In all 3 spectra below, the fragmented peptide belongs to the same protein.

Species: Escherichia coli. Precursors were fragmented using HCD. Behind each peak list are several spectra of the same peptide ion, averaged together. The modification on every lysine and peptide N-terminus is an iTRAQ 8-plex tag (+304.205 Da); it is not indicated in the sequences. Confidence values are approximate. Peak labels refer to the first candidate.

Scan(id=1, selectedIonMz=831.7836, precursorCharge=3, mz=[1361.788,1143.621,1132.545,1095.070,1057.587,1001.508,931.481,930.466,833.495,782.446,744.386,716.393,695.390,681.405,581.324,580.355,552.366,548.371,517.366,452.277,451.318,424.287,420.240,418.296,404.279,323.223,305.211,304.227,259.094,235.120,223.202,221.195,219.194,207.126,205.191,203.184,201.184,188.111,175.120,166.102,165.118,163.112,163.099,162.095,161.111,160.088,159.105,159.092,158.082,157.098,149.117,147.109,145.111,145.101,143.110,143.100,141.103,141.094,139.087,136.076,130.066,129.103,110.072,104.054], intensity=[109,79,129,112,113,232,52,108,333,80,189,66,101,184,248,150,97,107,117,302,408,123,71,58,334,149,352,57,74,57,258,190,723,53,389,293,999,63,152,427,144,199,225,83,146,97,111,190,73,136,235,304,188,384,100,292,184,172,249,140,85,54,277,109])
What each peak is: 104.05 [M immonium], 110.07 [H immonium], 136.08 [Y immonium], 159.09 [W immonium], 305.21 [tag ion], 424.29 [a1], 451.32 [y1], 452.28 [b1], 580.36 [y2], 581.32 [b2], 681.41 [y6^2], 695.39 [y3], 716.39 [a3], 744.39 [b3], 782.45 [y8^2], 930.47 [b4], 931.48 [b4 iso1], 1001.51 [b5], 1132.55 [b6], 1361.79 [y6]
Candidate: FEYWAMPHKDEK, 99%

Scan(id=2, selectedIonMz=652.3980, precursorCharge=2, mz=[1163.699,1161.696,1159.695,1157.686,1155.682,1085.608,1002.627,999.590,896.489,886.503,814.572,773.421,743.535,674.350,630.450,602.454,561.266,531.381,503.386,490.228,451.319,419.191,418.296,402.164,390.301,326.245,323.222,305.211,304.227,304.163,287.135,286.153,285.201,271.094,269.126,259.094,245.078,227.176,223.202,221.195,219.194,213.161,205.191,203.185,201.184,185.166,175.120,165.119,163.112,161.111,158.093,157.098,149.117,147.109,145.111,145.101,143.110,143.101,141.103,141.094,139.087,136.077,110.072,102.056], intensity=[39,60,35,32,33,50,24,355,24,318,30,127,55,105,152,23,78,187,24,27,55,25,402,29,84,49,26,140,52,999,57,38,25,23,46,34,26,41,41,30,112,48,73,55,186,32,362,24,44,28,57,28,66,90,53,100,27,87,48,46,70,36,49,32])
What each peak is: 102.06 [E immonium], 158.09 [y1-NH3], 175.12 [y1], 185.17 [int LV-CO], 213.16 [int LV], 245.08 [int DE], 286.15 [y2-H2O], 287.14 [y2-NH3], 304.16 [y2], 305.21 [tag ion], 326.25 [int LVI], 390.30 [a1], 402.16 [y3-NH3], 418.30 [b1], 419.19 [y3], 490.23 [y4], 503.39 [a2], 531.38 [b2], 561.27 [y5], 602.45 [a3], 630.45 [b3], 674.35 [y6], 743.54 [b4], 773.42 [y7], 814.57 [b5], 886.50 [y8]
Candidate: ILVIAADER, 99%

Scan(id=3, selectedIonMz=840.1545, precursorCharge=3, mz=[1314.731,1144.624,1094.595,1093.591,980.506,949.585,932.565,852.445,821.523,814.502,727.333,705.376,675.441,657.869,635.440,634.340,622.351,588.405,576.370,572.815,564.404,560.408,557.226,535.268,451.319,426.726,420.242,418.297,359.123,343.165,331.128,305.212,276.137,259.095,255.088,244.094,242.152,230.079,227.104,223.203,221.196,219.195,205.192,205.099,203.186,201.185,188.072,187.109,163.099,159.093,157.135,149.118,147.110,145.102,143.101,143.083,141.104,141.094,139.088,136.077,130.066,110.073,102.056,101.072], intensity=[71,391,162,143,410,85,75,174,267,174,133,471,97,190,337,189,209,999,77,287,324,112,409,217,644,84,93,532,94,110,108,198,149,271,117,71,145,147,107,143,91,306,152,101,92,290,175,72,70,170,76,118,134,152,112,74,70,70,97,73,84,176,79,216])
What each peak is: 101.07 [Q immonium], 102.06 [E immonium], 159.09 [W immonium], 242.15 [int VAA], 305.21 [tag ion], 331.13 [int SQD], 343.17 [int QDV], 418.30 [b1], 451.32 [y1], 557.23 [int PESQD], 560.41 [a3], 564.40 [y2], 588.41 [b3], 635.44 [y3], 814.50 [b5], 821.52 [y4], 932.57 [y5-NH3], 949.59 [y5], 1144.62 [b8], 1314.73 [b10]
Candidate: IGLPESQDVAAALQWAIK, 99%

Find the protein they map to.
Protein/nucleic acid deglycase 1 (hchA, P31658).

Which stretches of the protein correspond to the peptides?
ILVIAADER (51-59), FEYWAMPHKDEK (104-115), IGLPESQDVAAALQWAIK (159-176).

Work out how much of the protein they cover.
39/283 residues (14%).